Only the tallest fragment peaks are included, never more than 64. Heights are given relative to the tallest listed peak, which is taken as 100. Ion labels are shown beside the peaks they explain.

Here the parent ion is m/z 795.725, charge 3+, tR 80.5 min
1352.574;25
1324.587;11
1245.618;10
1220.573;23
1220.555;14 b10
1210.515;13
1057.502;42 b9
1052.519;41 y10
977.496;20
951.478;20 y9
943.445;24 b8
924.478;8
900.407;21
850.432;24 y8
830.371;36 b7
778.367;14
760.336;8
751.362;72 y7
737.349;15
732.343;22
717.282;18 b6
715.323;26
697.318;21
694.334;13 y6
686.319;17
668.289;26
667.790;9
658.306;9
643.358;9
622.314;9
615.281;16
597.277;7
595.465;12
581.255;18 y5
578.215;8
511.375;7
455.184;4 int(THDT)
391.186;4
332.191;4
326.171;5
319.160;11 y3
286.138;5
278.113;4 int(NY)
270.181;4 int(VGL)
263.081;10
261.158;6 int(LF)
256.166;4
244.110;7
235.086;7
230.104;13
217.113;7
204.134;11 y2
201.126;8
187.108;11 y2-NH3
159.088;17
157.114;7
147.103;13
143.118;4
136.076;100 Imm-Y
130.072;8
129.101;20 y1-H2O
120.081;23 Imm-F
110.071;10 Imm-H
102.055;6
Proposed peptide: FTHDTDILNYLTTVGLFDDGK
Probability: 0.99
Modified residues: none; Calculated mass: 2384.1536 Da; Matched intensity: 52%; Bonds covered: 13 of 20; Precursor neutral mass: 2384.153 Da; Specificity: one end was not made by the enzyme; Order taken from the database: F1-D6, F17-D18, G20-K21

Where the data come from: Proteolytic enzyme: trypsin.